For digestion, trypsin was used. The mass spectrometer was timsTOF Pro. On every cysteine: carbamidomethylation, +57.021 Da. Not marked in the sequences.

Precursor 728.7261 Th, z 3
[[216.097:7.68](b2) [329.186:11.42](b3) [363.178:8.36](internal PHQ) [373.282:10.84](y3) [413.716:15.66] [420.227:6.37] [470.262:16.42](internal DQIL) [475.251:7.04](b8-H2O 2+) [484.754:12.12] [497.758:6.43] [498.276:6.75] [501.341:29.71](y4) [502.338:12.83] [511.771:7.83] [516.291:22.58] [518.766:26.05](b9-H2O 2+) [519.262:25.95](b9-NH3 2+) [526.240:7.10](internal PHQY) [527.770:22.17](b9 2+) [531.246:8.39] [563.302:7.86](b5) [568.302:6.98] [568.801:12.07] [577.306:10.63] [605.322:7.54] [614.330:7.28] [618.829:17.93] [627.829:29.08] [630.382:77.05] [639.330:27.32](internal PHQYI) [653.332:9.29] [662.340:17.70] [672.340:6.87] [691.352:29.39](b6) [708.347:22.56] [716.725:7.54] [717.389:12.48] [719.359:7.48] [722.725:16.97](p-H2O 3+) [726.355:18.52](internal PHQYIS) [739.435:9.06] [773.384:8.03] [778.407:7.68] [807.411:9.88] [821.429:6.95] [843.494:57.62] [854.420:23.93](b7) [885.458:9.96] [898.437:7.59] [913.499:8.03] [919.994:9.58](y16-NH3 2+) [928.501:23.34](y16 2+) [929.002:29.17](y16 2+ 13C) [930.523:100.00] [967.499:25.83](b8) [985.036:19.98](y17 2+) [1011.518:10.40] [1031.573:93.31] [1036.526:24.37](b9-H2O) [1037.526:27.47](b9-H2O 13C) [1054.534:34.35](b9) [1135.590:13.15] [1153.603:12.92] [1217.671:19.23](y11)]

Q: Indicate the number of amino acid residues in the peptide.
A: A total of 19 residues.

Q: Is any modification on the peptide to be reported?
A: None.

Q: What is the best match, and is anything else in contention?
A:
  TNIPHQYISITSNVDQILK (prob. 85%)
  TNIPHQYISISTNVDQILK (prob. 15%)
Two adjacent residues could be the other way round.

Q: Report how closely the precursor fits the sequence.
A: Since the calculated m/z is 728.7268, the error works out to -1.0 ppm.

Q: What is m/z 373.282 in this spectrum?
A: m/z 373.282 is assigned as y3, that is, the last 3 residues (ILK), charge 1+.